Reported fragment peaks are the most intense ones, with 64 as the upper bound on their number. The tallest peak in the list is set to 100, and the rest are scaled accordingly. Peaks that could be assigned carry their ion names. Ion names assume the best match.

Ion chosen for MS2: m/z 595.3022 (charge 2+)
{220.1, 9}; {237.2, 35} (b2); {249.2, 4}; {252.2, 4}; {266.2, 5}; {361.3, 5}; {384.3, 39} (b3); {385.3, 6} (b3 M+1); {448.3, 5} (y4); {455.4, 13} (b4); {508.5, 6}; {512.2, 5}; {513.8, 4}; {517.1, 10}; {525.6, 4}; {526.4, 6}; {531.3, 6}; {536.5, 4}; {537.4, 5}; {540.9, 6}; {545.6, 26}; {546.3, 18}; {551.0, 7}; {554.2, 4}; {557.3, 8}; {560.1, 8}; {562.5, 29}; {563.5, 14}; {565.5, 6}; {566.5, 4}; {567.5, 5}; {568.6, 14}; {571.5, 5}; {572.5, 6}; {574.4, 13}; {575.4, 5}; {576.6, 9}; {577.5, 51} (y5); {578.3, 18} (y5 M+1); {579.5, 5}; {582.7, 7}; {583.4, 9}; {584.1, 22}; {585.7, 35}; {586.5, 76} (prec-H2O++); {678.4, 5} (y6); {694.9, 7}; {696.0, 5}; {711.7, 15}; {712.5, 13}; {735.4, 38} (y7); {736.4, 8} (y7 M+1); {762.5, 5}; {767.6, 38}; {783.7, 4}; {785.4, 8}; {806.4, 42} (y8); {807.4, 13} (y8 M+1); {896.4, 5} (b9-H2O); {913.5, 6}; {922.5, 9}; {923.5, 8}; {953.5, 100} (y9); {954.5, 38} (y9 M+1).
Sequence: VHFAGTETATR, 0.99
Formula: C51H80N16O17; Matched intensity: 51%; Bonds covered: 6 of 10; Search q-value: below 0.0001; Order taken from the database: V1-H2, T8-R11

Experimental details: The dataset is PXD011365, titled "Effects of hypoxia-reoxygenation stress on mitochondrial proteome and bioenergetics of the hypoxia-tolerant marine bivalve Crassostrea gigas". Sample from Magallana gigas. The sample: material: gill mitochondria; extract: phosphoprotein-enriched mitochondrial proteins. Protease for the digest: trypsin. MS2 resolution: low (0.5 m/z tolerance).